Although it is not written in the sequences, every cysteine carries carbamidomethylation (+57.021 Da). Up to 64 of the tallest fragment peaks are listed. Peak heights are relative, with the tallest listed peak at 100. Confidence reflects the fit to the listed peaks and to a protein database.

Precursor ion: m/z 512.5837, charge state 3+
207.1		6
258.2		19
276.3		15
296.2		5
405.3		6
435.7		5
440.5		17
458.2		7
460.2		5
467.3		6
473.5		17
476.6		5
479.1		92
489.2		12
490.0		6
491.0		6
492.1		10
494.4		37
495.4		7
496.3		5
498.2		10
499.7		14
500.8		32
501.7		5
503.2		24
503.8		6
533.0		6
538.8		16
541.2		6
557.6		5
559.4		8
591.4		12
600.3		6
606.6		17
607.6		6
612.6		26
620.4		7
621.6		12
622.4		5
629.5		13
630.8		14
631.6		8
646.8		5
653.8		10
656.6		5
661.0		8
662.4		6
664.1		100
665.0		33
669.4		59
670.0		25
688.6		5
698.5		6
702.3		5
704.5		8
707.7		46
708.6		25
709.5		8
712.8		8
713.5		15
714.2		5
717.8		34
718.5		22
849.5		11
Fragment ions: {"479.1": "y11 3+", "669.4": "y10 2+", "717.8": "y11 2+", "612.6": "y9 2+", "258.2": "y2-H2O", "473.5": "b8 2+", "538.8": "y8 2+", "276.3": "y2", "630.8": "b10 2+", "591.4": "y4", "489.2": "y7 2+", "849.5": "y6", "559.4": "b5", "405.3": "y3", "460.2": "b4", "702.3": "y5-H2O"}
Putative peptide: TPNFVKEEWEEK, probability 0.99
Modifications: none
Elemental formula: C70H102N16O23
Calculated mass: 1534.7304 Da
Intensity explained: 35%
Source protein: Glucan endo-1,3-beta-D-glucosidase 2 (ACF2, Q12168)

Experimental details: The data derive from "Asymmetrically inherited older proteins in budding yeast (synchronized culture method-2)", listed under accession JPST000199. The analysed material came from Saccharomyces cerevisiae. Sample details: run type: fraction series; material: daughter cells; time: one synchronized cell cycle from virgin G1 cells; fraction: 5. Digestion enzyme: trypsin. The instrument in this experiment was LTQ Orbitrap. Fragments were measured at unit resolution, so match them within 0.5 m/z.